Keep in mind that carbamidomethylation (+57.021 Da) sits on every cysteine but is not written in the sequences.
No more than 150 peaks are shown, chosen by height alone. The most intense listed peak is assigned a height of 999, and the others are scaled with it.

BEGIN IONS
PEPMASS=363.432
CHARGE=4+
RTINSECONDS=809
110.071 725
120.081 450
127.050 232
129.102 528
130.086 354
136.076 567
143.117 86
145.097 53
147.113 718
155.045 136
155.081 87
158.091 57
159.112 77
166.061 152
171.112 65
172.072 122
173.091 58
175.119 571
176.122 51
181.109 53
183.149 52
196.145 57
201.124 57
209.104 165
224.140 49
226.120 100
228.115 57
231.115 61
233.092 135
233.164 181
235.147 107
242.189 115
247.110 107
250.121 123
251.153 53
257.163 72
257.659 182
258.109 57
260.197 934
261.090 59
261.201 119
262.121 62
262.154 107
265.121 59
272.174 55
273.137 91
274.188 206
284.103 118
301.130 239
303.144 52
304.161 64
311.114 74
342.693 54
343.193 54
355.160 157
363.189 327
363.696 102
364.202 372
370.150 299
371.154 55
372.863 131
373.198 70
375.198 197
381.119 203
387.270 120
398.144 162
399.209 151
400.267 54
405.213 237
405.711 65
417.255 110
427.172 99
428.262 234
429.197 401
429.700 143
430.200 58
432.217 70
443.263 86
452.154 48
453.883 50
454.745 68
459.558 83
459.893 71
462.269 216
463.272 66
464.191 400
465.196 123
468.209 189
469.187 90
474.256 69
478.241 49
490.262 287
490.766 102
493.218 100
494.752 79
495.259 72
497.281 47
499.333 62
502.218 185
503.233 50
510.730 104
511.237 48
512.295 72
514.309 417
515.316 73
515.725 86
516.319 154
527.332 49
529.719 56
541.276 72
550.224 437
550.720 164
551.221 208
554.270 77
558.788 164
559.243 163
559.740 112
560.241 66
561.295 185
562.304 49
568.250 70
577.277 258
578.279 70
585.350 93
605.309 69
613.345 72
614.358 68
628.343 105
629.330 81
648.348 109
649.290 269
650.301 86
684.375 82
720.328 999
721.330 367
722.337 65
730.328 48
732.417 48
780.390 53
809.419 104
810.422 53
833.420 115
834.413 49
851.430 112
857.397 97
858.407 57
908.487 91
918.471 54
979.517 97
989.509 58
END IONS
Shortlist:
* GNYHAVYRDDLK [firm, 99%]
Formula: C64H95N19O20
Calculated monoisotopic mass: 1449.7001 Da
Share of listed intensity explained: 28%
Backbone bonds with an ion: 7 of 11
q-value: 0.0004
Precursor neutral mass: 1449.699 Da
Residues whose order the peaks leave open: G1-N2, Y7-D10
Labelled peaks:
immonium H 110.071
y1-18 129.102
y1-17 130.086
immonium Y 136.076
y1 147.113
b2-17 155.045
b2 172.072
y2-18 242.189
y2 260.197
y2+i 261.201
y9(3+) 372.863
y9(3+)+i 373.198
y6(2+) 405.213
y7(2+) 454.745
y8(2+) 490.262
y8(2+)+i 490.766
int YRDD 550.224
y9(2+) 558.788
y5-18 628.343
y5-17 629.330
y6 809.419
y6+i 810.422
y7 908.487
y8 979.517

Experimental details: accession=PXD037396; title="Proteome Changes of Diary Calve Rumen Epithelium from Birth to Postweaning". Source organism: Bos taurus. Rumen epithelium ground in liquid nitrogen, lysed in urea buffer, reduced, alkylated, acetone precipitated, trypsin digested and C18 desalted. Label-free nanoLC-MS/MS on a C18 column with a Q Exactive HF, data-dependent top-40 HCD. Sample details: strain: Holstein; material: rumen epithelium. Proteins were digested with trypsin. Measured on Q Exactive HF (HCD).